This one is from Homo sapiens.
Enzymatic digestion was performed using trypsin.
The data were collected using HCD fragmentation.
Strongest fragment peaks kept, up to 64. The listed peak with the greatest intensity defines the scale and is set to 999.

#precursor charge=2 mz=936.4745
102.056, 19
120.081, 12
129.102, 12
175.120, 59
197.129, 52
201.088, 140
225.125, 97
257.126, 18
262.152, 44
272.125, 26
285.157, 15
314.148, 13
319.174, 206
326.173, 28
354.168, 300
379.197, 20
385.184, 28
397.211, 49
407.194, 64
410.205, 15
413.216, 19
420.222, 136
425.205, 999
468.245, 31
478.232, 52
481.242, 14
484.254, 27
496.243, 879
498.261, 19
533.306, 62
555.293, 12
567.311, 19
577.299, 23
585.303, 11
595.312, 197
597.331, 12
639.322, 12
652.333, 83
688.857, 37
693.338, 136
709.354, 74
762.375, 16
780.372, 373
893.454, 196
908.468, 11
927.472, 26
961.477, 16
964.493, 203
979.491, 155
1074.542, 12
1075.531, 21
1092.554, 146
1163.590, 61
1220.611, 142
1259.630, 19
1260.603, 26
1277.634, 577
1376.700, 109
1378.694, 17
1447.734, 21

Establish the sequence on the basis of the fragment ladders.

The precursor ion (m/z 936.4745, charge 2+) has a neutral mass of 1870.934 Da.

For the y series, read from the C-terminus and start from water plus a proton (19.018):
y1 175.120: +156.102 = R
y2 262.152: +87.032 = S
y3 319.174: +57.022 = G
y4 420.222: +101.048 = T
y5 533.306: +113.084 = L/I
y6 693.338: +160.032 = C(+57.02)
y7 780.372: +87.034 = S
y8 893.454: +113.082 = L/I
y9 964.493: +71.039 = A
y11 1163.590: +199.097 = tentatively A + Q, order unknown
y12 1220.611: +57.021 = G
y13 1277.634: +57.023 = G
y14 1376.700: +99.066 = V
y15 1447.734: +71.034 = A
From: last y ion; to: whole peptide (MH+); difference: 424.21 = residues left unassigned

Stepping through the b ions from the N-terminus, beginning from a proton (1.007):
b 225.125: +224.118 = residues left unassigned
b 354.168: +129.043 = E
b 425.205: +71.037 = A
b 496.243: +71.038 = A
b 595.312: +99.069 = V
b 652.333: +57.021 = G
b 709.354: +57.021 = G
b 979.491: +270.137 = tentatively N + R, order unknown

Sequence with mass gaps: (224.118 Da)EAAVGG(199.097 Da)ALSC(cam)LTGSR. L = Leu or Ile.

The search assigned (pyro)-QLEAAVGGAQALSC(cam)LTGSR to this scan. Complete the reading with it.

Gap 224.118 -> (pyro)-QL (224.116)
Gap 199.097 -> AQ (199.096)
Whole peptide: calculated 1870.921 Da, measured 1870.934.

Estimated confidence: very high, 99%
Fragment matches: immonium E 102.06, y1 175.12, a2 197.13, EA internal 201.09, b2 225.13, GAQ internal 257.13, y2 262.15, EAA internal 272.13, AVGG internal 285.16, GGAQ internal 314.15, y3 319.17, a3 326.17, b3 354.17, a4 397.21, b4-H2O 407.19, y4 420.22, b4 425.21, a5 468.25, b5-H2O 478.23, b5 496.24, y5 533.31, b6-H2O 577.30, b6 595.31, y13++ 639.32, b7 652.33, y14++ 688.86, y6 693.34, b8 709.35, b9-H2O 762.38, y7 780.37, y8 893.45, p-H2O++ 927.47, b11-H2O 961.48, y9 964.49, b11 979.49, y11 1163.59, y12 1220.61, y13-H2O 1259.63, y13-NH3 1260.60, y13 1277.63, y14 1376.70, y15 1447.73